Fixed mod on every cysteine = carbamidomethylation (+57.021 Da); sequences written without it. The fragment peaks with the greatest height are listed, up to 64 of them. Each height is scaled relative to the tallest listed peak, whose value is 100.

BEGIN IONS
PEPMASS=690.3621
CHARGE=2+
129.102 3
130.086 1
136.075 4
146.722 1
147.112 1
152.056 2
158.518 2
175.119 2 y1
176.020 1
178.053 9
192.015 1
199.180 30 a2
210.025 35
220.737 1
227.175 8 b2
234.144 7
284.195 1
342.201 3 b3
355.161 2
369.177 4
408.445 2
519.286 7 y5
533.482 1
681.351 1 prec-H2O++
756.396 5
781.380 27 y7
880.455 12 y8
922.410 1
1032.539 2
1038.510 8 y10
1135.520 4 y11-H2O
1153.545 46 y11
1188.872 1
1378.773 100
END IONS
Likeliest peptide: LIDGTVFDSSVAR
P(correct): 99%
Modified residues: none; Precursor mass error: +0.3 ppm; Share of listed intensity explained: 44%; Bond coverage: 6 of 12; Source protein: FKBP-type 22 kDa peptidyl-prolyl cis-trans isomerase (fklB, P0A9L3); Residues: 131-143; Taxon: Escherichia coli; Order taken from the database: G4-T5, F7-D8, S9-A12

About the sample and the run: Organism of origin: Escherichia coli. Experimental condition: strain: chi1488 (minicell-producing); material: minicells (cell poles); extract: anti-GFP pull-down of MS2-GFP-bound RNA, on-bead tryptic digest. Proteolysis was carried out with trypsin. Acquired on Q Exactive Plus. The software merged each recognised isotope cluster into one peak at charge 1.